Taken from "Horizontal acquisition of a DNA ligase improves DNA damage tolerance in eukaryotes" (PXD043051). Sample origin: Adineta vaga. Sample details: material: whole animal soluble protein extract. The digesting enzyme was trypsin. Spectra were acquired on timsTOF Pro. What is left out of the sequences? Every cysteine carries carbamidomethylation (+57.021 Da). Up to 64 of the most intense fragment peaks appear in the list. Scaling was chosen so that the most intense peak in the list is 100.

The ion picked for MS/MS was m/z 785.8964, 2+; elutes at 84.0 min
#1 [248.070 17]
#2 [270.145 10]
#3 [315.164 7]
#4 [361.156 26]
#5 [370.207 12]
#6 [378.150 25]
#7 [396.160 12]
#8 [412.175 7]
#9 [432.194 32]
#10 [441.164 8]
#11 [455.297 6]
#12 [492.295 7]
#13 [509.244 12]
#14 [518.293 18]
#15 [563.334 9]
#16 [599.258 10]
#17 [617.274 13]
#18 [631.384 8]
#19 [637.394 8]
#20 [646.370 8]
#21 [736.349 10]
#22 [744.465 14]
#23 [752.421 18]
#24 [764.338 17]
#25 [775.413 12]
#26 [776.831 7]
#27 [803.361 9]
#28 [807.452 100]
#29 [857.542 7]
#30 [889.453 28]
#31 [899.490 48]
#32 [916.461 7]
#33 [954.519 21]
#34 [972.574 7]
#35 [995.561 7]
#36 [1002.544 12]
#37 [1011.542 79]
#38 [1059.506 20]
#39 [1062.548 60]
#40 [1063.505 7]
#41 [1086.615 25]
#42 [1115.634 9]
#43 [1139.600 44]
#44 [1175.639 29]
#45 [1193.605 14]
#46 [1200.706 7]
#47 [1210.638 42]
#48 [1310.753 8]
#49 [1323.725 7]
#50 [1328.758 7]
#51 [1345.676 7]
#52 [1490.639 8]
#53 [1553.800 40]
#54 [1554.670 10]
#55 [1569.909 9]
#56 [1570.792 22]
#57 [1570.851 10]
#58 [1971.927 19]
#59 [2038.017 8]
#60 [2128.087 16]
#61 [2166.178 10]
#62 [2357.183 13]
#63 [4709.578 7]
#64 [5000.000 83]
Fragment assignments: 492.295 -> y4, 563.334 -> y5, 807.452 -> y7, 954.519 -> y8, 1011.542 -> y9, 1139.600 -> y10, 1210.638 -> y11, 1323.725 -> y12, 248.070 -> b2, 361.156 -> b3, 432.194 -> b4, 617.274 -> b6, 764.338 -> b7, 1193.605 -> y11-NH3, 599.258 -> b6-H2O, 736.349 -> a7, 1570.792 -> precursor, 370.207 -> internal LAQG
Peptide call: SCLAQGFPFAFGLR
Reliability: near certain
Mass error: +1.3 ppm; Share of listed intensity explained: 40%; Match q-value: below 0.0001; Observed mass: 1569.778 Da